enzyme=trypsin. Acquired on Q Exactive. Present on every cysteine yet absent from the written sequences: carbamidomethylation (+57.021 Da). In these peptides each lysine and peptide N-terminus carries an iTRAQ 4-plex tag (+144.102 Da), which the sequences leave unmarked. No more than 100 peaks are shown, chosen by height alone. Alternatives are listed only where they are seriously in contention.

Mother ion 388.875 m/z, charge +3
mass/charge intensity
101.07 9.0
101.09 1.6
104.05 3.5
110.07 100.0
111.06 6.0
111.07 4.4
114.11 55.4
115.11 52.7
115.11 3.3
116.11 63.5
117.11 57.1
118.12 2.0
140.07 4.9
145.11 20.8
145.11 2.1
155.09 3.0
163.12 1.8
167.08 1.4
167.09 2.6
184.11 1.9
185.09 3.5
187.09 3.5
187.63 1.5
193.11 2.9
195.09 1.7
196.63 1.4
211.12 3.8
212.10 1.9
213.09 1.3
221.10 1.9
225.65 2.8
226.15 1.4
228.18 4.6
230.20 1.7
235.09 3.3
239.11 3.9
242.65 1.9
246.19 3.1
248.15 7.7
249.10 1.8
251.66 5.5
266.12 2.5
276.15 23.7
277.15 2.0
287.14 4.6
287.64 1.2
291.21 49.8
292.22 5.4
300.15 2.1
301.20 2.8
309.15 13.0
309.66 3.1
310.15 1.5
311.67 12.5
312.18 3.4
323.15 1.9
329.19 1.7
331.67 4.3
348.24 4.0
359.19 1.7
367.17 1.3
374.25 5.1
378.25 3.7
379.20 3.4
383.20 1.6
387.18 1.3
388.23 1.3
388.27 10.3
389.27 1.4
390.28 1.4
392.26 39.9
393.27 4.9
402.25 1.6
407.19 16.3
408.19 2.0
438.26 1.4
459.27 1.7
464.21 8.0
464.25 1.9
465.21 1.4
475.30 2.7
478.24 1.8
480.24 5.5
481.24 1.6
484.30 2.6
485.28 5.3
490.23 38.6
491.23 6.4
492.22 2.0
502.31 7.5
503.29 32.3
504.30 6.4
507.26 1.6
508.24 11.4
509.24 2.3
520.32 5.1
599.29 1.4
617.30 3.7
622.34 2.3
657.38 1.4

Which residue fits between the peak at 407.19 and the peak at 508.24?
The peaks are 101.05 apart, matching threonine (T) with residue mass 101.05.

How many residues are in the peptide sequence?
The peptide has 7 residues.

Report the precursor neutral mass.
The expression (m/z − 1.00728) × 3 evaluates to 1163.603 Da.

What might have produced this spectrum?
MMTHQTK, 0.99

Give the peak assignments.
291.21 y1, 392.26 y2, 196.63 y2++, 520.32 y3, 657.38 y4, 329.19 y4++, 276.15 b1, 407.19 b2, 508.24 b3, 323.15 b4++, 387.18 b5++, 374.25 y2-H2O, 187.63 y2-H2O++, 502.31 y3-H2O, 503.29 y3-NH3, 251.66 y3-H2O++, 490.23 b3-H2O, 248.15 a1, 379.20 a2, 480.24 a3, 383.20 prec-NH3+++, 211.12 internal TH-CO, 221.10 internal TH-H2O, 239.11 internal TH, 266.12 internal HQ, 367.17 internal THQ, 101.07 imm Q, 104.05 imm M, 110.07 imm H, 145.11 tag ion, 114.11 reporter ion, 115.11 reporter ion, 115.11 reporter ion, 116.11 reporter ion, 117.11 reporter ion, 111.07 imm H iso1, 118.12 reporter ion iso1, 277.15 b1 iso1, 292.22 y1 iso1, 393.27 y2 iso1, 408.19 b2 iso1, 481.24 a3 iso1, 491.23 b3-H2O iso1, 504.30 y3-NH3 iso1, 509.24 b3 iso1

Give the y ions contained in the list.
y1, y2, y3 and y4.